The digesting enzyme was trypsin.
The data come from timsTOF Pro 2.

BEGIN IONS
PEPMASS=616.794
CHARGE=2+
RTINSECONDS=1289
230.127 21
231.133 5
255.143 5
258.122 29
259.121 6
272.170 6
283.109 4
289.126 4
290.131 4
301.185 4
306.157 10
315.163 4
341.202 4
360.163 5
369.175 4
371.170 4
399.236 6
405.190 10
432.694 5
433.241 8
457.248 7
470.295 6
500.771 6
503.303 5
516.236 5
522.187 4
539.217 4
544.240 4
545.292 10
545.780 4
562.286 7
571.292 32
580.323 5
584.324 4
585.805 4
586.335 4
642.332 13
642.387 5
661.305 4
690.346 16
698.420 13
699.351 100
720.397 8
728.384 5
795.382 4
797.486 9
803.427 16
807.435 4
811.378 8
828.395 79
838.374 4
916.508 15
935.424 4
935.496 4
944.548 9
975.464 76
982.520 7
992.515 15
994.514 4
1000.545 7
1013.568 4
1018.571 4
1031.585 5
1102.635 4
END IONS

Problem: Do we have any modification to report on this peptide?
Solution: No modifications to list.

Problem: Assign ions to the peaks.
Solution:
mz,ion
272.17,y_2+ +PR
457.25,y_4+ +GQ
571.29,y_5+ +N
642.33,y_6+ +A
699.35,y_7+ +G
828.40,y_8+ +E
975.46,y_9+ +F
258.12,b_2+ +AW
405.19,b_3+ +F
255.14,y_2-NH3+
230.13,a_2+

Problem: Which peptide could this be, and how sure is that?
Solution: AWFEGANGQPR
Conf.: 99%
Apparently also in the isolation window: EASFVLHTISK/2 at m/z 616.33, with y_6+ 698.42, y_7+ 797.49, y_8+ 944.55, y_9+ 1031.59